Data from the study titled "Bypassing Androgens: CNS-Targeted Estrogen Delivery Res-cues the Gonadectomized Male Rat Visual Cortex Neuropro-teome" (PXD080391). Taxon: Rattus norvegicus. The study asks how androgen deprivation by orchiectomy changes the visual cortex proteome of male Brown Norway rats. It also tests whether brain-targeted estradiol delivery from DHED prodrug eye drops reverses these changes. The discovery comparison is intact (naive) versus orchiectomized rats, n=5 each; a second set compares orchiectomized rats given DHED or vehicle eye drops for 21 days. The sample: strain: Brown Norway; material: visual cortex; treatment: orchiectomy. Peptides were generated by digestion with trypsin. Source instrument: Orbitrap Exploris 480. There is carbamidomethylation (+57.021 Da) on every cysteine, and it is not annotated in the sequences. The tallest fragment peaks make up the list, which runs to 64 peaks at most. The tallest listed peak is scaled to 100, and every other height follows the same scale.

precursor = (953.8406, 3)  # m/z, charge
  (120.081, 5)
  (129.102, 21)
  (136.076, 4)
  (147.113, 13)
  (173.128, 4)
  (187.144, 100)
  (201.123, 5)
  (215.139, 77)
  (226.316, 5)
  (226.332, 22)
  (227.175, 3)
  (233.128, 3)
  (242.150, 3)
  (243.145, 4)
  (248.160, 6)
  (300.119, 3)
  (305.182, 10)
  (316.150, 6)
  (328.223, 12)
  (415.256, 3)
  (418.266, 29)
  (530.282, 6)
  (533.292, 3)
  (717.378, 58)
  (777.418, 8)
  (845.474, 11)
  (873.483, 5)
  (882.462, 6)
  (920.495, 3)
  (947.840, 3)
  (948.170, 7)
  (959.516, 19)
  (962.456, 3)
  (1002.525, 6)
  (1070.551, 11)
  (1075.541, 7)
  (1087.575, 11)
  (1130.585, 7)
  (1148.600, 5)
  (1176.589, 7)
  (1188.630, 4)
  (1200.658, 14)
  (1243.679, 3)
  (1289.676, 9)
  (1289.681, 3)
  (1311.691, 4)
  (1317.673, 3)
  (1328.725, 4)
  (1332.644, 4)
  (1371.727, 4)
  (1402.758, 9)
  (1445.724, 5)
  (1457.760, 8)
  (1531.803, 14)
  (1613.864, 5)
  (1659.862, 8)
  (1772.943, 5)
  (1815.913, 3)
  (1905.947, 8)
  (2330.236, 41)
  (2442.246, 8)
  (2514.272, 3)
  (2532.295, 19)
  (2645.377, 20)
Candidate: TLLSDPTYRELIEQLQNKPSDLGTK
Assignment confidence: high
Theoretical neutral mass: 2858.5026 Da | Cleavages seen: 18 of 24 | Species: Rattus norvegicus | Measured neutral mass: 2858.500 Da | Residues the ladder does not order: T1-L2, P6-E10, P19-S20
Identified fragments:
a2 187.144
b2 215.139
y7 717.378
y20 2330.236
y4 418.266
y1-18 129.102
y23 2645.377
y22 2532.295
y9 959.516
b13 1531.803
y11 1200.658
y1 147.113
b3 328.223
y8 845.474
y10-17 1070.551
y10 1087.575
y3 305.182
b11 1289.676
b12 1402.758
b14 1659.862
y13 1457.760
y14-17^2 777.418
b21 2442.246
b10 1176.589
parent-17^3 948.170
y23^3 882.462
b5 530.282
internal LSD 316.150
y2 248.160
y4-17^2 201.123
a10 1148.600
b15 1772.943
imm Y 136.076
internal NK 243.145
y12-17 1311.691
y12 1328.725
internal QL 242.150
internal LL 227.175
internal SDP 300.119
y5 533.292
parent-18^3 947.840
b4 415.256
y22-18 2514.272